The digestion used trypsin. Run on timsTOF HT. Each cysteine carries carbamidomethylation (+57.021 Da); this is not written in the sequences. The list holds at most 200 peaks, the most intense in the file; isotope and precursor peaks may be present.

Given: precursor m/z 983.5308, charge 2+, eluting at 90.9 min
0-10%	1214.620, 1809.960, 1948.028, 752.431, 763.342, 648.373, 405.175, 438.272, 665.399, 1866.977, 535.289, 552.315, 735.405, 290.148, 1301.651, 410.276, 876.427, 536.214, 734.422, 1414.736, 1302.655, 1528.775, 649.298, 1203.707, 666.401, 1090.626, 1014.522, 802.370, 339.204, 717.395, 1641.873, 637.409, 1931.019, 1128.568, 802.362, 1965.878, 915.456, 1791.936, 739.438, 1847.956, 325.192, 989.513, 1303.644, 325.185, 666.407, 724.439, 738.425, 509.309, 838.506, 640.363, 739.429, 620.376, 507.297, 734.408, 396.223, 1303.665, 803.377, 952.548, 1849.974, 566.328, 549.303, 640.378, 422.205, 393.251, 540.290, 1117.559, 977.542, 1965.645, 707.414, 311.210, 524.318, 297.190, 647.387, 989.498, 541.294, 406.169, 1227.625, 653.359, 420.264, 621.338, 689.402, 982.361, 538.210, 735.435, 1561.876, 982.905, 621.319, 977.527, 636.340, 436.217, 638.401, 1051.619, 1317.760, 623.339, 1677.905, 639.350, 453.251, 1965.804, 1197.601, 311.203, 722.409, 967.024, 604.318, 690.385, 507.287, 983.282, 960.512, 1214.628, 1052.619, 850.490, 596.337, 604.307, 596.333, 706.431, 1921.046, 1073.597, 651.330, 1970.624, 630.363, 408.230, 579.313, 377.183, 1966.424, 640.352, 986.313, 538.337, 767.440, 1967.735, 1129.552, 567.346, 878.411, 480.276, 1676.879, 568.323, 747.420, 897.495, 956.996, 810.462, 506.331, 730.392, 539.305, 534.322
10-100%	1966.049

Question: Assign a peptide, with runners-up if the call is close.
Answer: VGPALNLSPQLINLMN[Deamidated]DR [very likely, 95%] or VGPALNLSPQLIN[Deamidated]LMNDR [long shot, 5%]
Same sequence; the site is what is uncertain.

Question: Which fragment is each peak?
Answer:
- 1966.049: precursor+
- 1214.620: y10+
- 1809.960: y16+
- 752.431: b8+
- 763.342: y6+
- 648.373: b7-NH3+
- 405.175: y3+
- 438.272: b5+
- 665.399: b7+
- 1866.977: y17+
- 535.289: b6-NH3+
- 552.315: b6+
- 735.405: b8-NH3+
- 290.148: y2+
- 1301.651: y11+
- 410.276: a5+
- 876.427: y7+
- 536.214: y4+
- 734.422: b8-H2O+
- 1414.736: y12+
- 1302.655: y11+ isotope
- 1528.775: y13+
- 649.298: y5+
- 1203.707: b12+
- 666.401: b7+ isotope
- 1090.626: b11+
- 339.204: internal PQL
- 1641.873: y14+
- 1791.936: b17+
- 989.513: y8+
- 325.185: b4+
- 666.407: b7+ isotope
- 724.439: a8+
- 509.309: internal PALNL
- 396.223: internal PALN
- 1303.665: y11+ 2nd isotope
- 566.328: internal PQLIN
- 1117.559: y9+
- 977.542: b10+
- 524.318: a6+
- 297.190: a4+
- 647.387: b7-H2O+
- 420.264: b5-H2O+
- 1561.876: b15+
- 1317.760: b13+
- 1197.601: y10-NH3+
- 960.512: b10-NH3+
- 596.337: internal PALNLS
- 1073.597: b11-NH3+
- 651.330: y11++

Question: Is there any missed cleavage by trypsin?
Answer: Missed cleavages: none.

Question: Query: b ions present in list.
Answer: b4, b5, b6, b7, b8, b10, b11, b12, b13, b15 and b17.